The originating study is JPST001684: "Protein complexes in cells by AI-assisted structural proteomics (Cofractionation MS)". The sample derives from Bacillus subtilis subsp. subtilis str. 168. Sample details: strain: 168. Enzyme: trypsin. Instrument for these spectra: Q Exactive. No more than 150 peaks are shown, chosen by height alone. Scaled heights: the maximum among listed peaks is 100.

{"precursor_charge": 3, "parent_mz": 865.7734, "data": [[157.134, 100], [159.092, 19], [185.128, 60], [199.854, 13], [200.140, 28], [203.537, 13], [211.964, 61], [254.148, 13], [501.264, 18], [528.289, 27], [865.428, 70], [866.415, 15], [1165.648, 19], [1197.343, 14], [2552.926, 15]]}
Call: AIVYENGPHVTTPEWM[Oxidation]LLPFHK (60%); else none of these (40%)
Labelled peaks:
528.289 y4
185.128 b2 +AI
157.134 a2
159.092 imm W